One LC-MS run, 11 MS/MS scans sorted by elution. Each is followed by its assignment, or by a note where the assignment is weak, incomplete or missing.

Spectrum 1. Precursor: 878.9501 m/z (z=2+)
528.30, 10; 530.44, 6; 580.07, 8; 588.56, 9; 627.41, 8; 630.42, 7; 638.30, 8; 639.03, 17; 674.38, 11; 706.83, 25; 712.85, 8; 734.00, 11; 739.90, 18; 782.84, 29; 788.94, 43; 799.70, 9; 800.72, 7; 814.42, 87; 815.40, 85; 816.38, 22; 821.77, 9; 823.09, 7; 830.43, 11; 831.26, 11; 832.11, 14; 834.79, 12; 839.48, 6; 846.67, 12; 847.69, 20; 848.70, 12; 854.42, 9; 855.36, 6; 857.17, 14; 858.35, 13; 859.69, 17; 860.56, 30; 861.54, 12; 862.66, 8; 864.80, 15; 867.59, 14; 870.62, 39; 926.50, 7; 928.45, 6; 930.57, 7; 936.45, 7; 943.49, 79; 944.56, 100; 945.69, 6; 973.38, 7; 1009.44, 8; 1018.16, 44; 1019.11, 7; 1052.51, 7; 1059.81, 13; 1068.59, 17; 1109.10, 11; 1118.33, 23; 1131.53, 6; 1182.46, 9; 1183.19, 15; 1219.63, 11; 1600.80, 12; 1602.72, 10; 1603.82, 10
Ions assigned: -
Peptide candidates: none found
Observed mass: 1755.886 Da

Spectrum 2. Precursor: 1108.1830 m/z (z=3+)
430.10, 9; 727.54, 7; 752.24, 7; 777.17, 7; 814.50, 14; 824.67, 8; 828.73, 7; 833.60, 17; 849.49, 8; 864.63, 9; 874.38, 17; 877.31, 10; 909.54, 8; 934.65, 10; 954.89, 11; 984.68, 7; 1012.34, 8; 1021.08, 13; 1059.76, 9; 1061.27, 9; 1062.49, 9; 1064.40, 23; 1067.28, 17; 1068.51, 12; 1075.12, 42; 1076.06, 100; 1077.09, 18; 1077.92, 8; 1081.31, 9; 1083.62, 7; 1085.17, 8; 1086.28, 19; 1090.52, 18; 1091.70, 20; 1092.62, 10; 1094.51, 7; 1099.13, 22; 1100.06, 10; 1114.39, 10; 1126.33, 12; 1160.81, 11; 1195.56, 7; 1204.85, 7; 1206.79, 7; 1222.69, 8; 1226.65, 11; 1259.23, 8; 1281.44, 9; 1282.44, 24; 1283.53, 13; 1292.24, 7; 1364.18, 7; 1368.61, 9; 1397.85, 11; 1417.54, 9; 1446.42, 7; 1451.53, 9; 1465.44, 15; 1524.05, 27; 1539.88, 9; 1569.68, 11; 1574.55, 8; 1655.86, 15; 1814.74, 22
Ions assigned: 1282.44 -> y11, 1569.68 -> y14 +ESA, 934.65 -> y17 2+ +DSP, 1206.79 -> y22 2+, 1446.42 -> y27 2+, 430.10 -> b2 +[+229.1629]-VT, 909.54 -> b7, 727.54 -> b12 2+, 1655.86 -> b14 +DS, 828.73 -> b14 2+, 1417.54 -> b25 2+, 1524.05 -> b27 2+ +NV, 1574.55 -> b28 2+ +T, 1292.24 -> y24-H2O 2+, 877.31 -> y16 2+ or b15 2+, 1283.53 -> y11 M+1
Peptide candidates:
* [+229.1629]-VTPPPTSPYLNGDSPESAN[+0.9840]GDMDMENVTR as its M+1 isotope, 40%
* [+229.1629]-VTPPPTSPYLN[+0.9840]GDSPESANGDMDMENVTR as its M+1 isotope, 35%
Observed mass: 3321.527 Da (M+1 peak)

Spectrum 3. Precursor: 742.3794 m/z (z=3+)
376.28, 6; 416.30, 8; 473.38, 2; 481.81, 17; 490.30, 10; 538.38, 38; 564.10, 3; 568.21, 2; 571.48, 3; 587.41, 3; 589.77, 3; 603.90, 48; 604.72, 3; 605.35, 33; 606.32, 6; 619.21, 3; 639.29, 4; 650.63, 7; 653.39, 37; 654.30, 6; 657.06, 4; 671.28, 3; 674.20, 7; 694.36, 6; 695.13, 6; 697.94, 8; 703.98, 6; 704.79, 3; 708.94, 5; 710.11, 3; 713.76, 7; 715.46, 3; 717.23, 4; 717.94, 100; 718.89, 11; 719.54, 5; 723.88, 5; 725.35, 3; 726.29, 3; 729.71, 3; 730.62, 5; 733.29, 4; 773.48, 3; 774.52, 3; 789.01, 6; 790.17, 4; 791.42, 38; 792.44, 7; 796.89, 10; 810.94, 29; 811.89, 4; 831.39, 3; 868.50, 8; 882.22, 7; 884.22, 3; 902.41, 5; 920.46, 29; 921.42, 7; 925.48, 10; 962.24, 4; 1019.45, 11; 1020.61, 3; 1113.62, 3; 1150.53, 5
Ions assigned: 376.28 -> y1 +K[+229.1629], 490.30 -> y2 +N, 605.35 -> y3 +N[+0.9840], 791.42 -> y4 +W, 920.46 -> y5 +E, 1019.45 -> y6 +V, 1150.53 -> y7 +M, 697.94 -> y9 2+ +ML, 694.36 -> b4, 831.39 -> b5 +H, 416.30 -> b5 2+, 481.81 -> b6 2+ +M, 538.38 -> b7 2+ +L, 603.90 -> b8 2+ +M, 653.39 -> b9 2+ +V, 717.94 -> b10 2+ +E, 810.94 -> b11 2+ +W, 868.50 -> b12 2+ +N[+0.9840], 925.48 -> b13 2+ +N, 902.41 -> y5-H2O, 606.32 -> y3 M+1, 792.44 -> y4 M+1, 921.42 -> y5 M+1, 1020.61 -> y6 M+1
Peptide candidates:
* [+229.1629]-TFTDHMLMVEWN[+0.9840]NK[+229.1629], 95%
Bonds covered: 10 of 13; Observed mass: 2224.116 Da

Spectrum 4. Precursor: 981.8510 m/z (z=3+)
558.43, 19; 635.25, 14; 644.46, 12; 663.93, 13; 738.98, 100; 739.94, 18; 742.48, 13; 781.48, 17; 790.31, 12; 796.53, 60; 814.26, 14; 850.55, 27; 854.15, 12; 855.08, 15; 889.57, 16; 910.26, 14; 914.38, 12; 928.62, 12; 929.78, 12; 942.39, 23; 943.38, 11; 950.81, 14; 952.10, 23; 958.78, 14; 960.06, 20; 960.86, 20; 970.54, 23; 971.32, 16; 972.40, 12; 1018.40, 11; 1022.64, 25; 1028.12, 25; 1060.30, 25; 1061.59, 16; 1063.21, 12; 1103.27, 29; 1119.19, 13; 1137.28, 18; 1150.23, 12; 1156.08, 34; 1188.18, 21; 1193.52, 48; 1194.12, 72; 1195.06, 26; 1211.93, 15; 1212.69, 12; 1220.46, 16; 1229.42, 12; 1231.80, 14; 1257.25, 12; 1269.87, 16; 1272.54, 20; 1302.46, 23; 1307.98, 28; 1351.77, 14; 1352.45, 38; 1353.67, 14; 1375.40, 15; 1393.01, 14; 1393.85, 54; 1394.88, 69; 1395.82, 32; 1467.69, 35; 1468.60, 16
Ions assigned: 889.57 -> y9, 1018.40 -> y10 +E, 738.98 -> y12 2+ +K[+229.1629]T, 796.53 -> y13 2+ +D, 854.15 -> y14 2+ +D, 1193.52 -> y20 2+, 1229.42 -> y21 2+ +A, 1272.54 -> y22 2+ +S, 558.43 -> b4, 742.48 -> b6 +PS, 970.54 -> b7 +C[+125.0477], 1352.45 -> b11, 1467.69 -> b12 +D, 1028.12 -> b15 2+ +K[+229.1629]TE, 1468.60 -> b12 M+1
Peptide candidates:
* [+229.1629]-GLSAPSC[+125.0477]PGLDDK[+229.1629]TEASARPGFLA, 99%
Bonds covered: 10 of 23; Observed mass: 2942.531 Da

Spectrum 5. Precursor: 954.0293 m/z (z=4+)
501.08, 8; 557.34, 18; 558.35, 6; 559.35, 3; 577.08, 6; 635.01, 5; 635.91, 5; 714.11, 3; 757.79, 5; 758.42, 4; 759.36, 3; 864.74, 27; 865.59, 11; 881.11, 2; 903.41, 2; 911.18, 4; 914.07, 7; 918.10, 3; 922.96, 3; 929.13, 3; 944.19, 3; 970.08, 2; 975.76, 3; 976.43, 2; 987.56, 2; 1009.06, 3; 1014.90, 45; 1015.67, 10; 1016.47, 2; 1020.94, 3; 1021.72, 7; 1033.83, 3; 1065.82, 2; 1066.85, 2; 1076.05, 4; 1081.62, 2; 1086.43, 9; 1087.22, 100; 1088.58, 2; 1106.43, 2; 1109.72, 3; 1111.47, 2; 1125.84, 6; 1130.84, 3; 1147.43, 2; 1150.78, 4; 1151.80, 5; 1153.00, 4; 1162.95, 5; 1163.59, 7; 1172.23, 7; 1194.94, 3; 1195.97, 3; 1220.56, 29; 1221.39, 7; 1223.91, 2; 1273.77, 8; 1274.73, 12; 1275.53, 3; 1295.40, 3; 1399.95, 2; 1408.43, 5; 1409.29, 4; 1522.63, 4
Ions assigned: 903.41 -> y5, 557.34 -> b3 +[+229.1629]-VID, 1014.90 -> y23-H2O 3+ or y23-NH3 3+, 558.35 -> b3 M+1
Peptide candidates:
* [+229.1629]-VIDPVTGK[+229.1629]PC[+125.0477]AGTAYLESPLSEPREELK[+229.1629] as its M+1 isotope, 70%
Observed mass: 3812.088 Da (M+1 peak)

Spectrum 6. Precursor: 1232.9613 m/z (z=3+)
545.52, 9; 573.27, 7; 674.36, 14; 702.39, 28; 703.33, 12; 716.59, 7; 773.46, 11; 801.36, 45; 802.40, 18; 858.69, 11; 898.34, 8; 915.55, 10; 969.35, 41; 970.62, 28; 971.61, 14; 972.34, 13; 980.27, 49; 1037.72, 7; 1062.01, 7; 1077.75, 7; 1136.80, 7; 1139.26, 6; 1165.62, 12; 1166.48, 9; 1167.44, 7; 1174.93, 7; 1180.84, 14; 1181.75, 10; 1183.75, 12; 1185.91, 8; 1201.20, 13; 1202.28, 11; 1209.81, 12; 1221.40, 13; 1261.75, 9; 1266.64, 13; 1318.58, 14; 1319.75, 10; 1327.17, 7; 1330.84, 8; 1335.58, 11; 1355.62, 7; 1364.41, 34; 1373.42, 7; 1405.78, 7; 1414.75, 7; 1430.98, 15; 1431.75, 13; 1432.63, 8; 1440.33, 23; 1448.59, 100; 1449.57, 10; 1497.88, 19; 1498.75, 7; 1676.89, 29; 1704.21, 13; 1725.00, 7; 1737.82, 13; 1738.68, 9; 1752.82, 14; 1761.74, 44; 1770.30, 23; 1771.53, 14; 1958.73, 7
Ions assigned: 1261.75 -> y8, 1318.58 -> y9 +G, 1431.75 -> y10 +L, 716.59 -> y10 2+, 858.69 -> y13 2+ +GQV, 915.55 -> y14 2+ +N, 980.27 -> y15 2+ +E, 1037.72 -> y16 2+ +D, 1266.64 -> y21 2+, 1364.41 -> y23 2+ +PV, 1448.59 -> y25 2+ +PA, 1497.88 -> y26 2+ +V, 573.27 -> b2 +[+229.1629]-DC[+125.0477], 702.39 -> b3 +E, 801.36 -> b4 +V, 898.34 -> b5 +P, 969.35 -> b6 +A, 1165.62 -> b8 +PV, 1335.58 -> b10 +GI, 1737.82 -> b14, 1704.21 -> b27 2+, 1761.74 -> b28 2+ +D, 1414.75 -> y10-NH3, 674.36 -> a3, 1180.84 -> b20-H2O 2+ or y19 2+, 1752.82 -> b28-NH3 2+ or b28-H2O 2+, 703.33 -> b3 M+1, 802.40 -> b4 M+1, 1166.48 -> b8 M+1, 1319.75 -> y9 M+1, 1432.63 -> y10 M+1, 1738.68 -> b14 M+1
Peptide candidates:
* [+229.1629]-DC[+125.0477]EVPAPVGISVTDENGQVLGELNK[+229.1629]EEDR as its M+1 isotope, 90%
* [+229.1629]-DC[+125.0477]EVPAPVGISVTDEN[+0.9840]GQVLGELNK[+229.1629]EEDR, 5%
The extra dalton could be deamidation or an isotope peak.
Bonds covered: 16 of 28; Observed mass: 3695.862 Da (M+1 peak)

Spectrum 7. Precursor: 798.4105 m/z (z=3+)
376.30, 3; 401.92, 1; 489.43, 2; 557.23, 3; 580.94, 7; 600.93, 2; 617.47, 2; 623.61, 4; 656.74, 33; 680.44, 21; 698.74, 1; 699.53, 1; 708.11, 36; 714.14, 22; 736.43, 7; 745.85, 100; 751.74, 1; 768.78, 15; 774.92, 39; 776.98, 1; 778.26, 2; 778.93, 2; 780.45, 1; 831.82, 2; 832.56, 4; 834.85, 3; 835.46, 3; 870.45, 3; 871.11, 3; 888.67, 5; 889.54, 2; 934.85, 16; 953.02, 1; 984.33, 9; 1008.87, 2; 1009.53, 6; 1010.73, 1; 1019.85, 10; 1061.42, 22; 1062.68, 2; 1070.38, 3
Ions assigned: 376.30 -> y1 +K[+229.1629], 680.44 -> y9 2+, 774.92 -> b10 2+, 831.82 -> b11 2+ +L, 888.67 -> b12 2+ +L, 557.23 -> b3-H2O
Peptide candidates:
* [+229.1629]-VDMTC[+125.0477]EEEEELLQLK[+229.1629] as its M+1 isotope, 65%
Observed mass: 2392.210 Da (M+1 peak)

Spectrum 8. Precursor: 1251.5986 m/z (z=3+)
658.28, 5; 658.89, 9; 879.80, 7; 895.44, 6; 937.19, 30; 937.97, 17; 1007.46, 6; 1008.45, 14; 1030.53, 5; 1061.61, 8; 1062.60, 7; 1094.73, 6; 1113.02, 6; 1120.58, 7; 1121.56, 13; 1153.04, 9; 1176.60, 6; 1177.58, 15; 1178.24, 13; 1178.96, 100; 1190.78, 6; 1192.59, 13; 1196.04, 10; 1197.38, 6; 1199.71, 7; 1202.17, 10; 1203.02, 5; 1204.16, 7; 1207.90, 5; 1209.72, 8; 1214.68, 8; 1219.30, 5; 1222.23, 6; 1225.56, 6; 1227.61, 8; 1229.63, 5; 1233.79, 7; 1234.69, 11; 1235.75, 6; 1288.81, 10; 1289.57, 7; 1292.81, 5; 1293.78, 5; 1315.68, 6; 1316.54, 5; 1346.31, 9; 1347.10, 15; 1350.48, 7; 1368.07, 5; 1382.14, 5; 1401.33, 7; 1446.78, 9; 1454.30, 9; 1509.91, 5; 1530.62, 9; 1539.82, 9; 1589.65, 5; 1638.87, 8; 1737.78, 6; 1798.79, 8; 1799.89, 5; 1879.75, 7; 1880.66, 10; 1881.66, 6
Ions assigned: -
Peptide candidates: unassigned
Observed mass: 3751.774 Da

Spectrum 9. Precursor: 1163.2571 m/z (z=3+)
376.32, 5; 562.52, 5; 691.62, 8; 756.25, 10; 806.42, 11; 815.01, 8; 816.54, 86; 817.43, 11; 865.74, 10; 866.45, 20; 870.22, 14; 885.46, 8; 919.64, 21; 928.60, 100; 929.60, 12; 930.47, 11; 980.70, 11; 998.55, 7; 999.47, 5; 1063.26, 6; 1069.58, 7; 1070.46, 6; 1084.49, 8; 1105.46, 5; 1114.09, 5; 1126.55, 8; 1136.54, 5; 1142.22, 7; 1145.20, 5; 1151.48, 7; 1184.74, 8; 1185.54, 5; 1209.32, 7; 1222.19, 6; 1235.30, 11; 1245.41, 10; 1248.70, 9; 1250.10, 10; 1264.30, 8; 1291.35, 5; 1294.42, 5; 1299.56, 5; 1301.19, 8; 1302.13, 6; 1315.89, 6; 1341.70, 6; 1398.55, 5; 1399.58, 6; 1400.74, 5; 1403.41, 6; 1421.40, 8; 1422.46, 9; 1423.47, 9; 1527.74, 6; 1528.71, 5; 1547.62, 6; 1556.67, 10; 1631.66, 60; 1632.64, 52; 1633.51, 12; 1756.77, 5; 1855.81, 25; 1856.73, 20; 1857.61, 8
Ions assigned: 376.32 -> y1 +K[+229.1629], 806.42 -> y4 +DEW, 1235.30 -> y7 +DWQ, 1421.40 -> y9 +GE, 1631.66 -> y11 +PL, 816.54 -> y11 2+, 865.74 -> y12 2+ +V, 980.70 -> y14 2+ +TQ, 1209.32 -> y18 2+, 1245.41 -> y19 2+ +A, 1422.46 -> y22 2+ +LEL, 756.25 -> b5, 885.46 -> b6 +E, 998.55 -> b7 +L, 1069.58 -> b8 +A, 1399.58 -> b11 +DNT, 1527.74 -> b12 +Q, 815.01 -> b13 2+ +T, 1756.77 -> b14 +Q, 1855.81 -> b15 +V, 928.60 -> b15 2+, 1126.55 -> b19 2+, 1398.55 -> b23 2+, 1556.67 -> b25 2+ +EW, 1403.41 -> y9-H2O, 919.64 -> b15-H2O 2+, 870.22 -> b14-H2O 2+ or b14-NH3 2+, 999.47 -> b7 M+1, 1400.74 -> b11 M+1, 1528.71 -> b12 M+1, 1632.64 -> y11 M+1, 1856.73 -> b15 M+1
Peptide candidates:
* [+229.1629]-DGQILELADNTQTQVPLGEDWQDEWK[+229.1629] as its M+1 isotope, 90%
* [+229.1629]-DGQILELADNTQTQVPLGEDWQ[+0.9840]DEWK[+229.1629], 5%
The extra dalton could be deamidation or an isotope peak.
Bonds covered: 15 of 25; Observed mass: 3486.749 Da (M+1 peak)

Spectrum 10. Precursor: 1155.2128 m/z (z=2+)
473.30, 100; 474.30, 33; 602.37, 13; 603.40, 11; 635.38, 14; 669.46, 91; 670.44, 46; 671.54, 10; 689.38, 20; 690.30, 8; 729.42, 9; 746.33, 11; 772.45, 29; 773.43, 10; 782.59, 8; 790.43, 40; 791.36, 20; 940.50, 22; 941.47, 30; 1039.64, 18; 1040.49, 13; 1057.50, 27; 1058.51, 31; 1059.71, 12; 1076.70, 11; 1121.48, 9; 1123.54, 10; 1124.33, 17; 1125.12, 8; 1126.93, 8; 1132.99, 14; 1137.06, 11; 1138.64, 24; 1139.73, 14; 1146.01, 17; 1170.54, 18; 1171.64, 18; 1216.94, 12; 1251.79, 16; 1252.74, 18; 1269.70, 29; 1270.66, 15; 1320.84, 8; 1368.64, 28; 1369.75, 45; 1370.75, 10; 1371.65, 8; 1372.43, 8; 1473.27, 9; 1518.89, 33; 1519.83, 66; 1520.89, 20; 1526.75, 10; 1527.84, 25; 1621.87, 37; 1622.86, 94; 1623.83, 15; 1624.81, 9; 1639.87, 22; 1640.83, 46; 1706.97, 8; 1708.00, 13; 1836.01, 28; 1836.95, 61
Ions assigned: 473.30 -> y2 +PK[+229.1629], 669.46 -> y4 +PV, 782.59 -> y5 +I, 940.50 -> y7 +GT, 1039.64 -> y8 +V, 1138.64 -> y9 +V, 1251.79 -> y10 +I, 1518.89 -> y13 +PGI, 1706.97 -> y15 +ST, 602.37 -> b3 +[+229.1629]-QML, 689.38 -> b4 +S, 790.43 -> b5 +T, 1057.50 -> b8 +PGI, 1170.54 -> b9 +I, 1269.70 -> b10 +V, 1368.64 -> b11 +V, 1526.75 -> b13 +GT, 1639.87 -> b14 +I, 1836.01 -> b16 +PV, 772.45 -> b5-H2O, 1252.74 -> b10-NH3, 1621.87 -> b14-H2O, 1622.86 -> b14-NH3, 474.30 -> y2 M+1, 670.44 -> y4 M+1, 690.30 -> b4 M+1, 773.43 -> b5-H2O M+1, 791.36 -> b5 M+1, 1139.73 -> y9 M+1, 1270.66 -> b10 M+1, 1623.83 -> b14-NH3 M+1
Peptide candidates:
* [+229.1629]-QMLSTPGIIVVGTIPVPK[+229.1629] as its M+1 isotope, 99%
Bonds covered: 10 of 17; Observed mass: 2308.411 Da (M+1 peak)

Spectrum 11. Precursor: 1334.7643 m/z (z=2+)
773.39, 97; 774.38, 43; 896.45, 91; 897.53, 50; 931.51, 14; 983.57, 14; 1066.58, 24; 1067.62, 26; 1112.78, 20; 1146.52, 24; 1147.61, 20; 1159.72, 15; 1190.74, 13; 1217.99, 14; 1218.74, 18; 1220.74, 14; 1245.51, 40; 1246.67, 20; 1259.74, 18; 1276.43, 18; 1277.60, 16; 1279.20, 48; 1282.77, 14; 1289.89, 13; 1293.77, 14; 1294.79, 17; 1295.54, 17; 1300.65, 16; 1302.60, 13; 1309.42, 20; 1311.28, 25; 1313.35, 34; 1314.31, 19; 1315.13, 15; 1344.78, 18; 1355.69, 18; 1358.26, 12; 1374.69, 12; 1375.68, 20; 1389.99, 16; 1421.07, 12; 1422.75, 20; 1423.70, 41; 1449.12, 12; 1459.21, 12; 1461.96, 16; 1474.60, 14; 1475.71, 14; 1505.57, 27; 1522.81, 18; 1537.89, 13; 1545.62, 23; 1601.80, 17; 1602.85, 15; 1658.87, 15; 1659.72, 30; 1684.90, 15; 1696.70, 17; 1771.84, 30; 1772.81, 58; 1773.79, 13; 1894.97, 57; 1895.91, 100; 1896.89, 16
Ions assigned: 896.45 -> y5, 1066.58 -> y7 +GL, 1293.77 -> y9 +VQ, 1422.75 -> y10 +E, 1684.90 -> y12 +YV, 1894.97 -> y14 +PI, 773.39 -> b5, 983.57 -> b7 +PI, 1146.52 -> b8 +Y, 1245.51 -> b9 +V, 1374.69 -> b10 +E, 1601.80 -> b12 +VQ, 1658.87 -> b13 +G, 1771.84 -> b14 +L, 774.38 -> b5 M+1, 897.53 -> y5 M+1, 1147.61 -> b8 M+1, 1246.67 -> b9 M+1, 1602.85 -> b12 M+1
Peptide candidates:
* [+229.1629]-EIVSDPIYVEVQGLPYFIK[+229.1629] as its M+1 isotope, 90%
Bonds covered: 8 of 18; Observed mass: 2667.514 Da (M+1 peak)

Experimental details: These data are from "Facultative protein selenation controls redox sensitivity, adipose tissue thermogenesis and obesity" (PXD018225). Source organism: Mus musculus. Proteins were cut into peptides with trypsin. Acquired on LTQ Orbitrap Velos with CID. Fragment m/z values are accurate only to about 0.5.